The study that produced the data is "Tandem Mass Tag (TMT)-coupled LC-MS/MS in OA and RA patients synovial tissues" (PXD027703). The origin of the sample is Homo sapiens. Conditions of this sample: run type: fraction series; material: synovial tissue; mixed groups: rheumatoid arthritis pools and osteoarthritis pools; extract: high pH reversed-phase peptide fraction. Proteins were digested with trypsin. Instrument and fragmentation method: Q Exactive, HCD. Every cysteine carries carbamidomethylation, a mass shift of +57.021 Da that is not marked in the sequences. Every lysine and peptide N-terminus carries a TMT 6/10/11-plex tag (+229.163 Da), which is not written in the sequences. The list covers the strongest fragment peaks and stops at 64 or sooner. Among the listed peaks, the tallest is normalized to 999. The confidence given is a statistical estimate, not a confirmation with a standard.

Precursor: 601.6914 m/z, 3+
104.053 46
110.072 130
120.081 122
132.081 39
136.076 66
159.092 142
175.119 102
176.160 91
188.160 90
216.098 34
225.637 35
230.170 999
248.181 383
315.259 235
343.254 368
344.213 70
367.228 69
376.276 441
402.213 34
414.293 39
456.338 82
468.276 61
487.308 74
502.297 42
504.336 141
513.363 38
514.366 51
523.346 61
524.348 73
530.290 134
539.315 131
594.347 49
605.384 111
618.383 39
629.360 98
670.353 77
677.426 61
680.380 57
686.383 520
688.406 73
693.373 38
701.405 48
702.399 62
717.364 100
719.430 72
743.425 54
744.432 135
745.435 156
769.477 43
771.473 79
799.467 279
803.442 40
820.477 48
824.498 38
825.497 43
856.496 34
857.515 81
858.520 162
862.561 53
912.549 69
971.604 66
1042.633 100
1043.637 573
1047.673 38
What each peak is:
ion	m/z
y1 +K	376.276
y2 +Q	504.336
y3 +T	605.384
y4 +N	719.430
y5 +T	820.477
b1 +N	344.213
b2 +W	530.290
b3 +V	629.360
b4 +G	686.383
b5 +I	799.467
b6 +L	912.549
y2-NH3	487.308
y4-NH3	702.399
y5-NH3	803.442
a2	502.297
a5	771.473
W immonium	159.092
intact tag	230.170
Rank 1: NWVGILATNTQK
Reliability: very high, 99%
PTMs: only the fixed ones
Formula: C76[13C]8H137N19[15N]2O22
Theoretical neutral mass: 1802.0456 Da
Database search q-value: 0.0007
From protein: Interferon-induced GTP-binding protein Mx2 (MX2, P20592)
Organism: Homo sapiens
Precursor neutral mass: 1802.052 Da
Order not fixed by the main ion series: none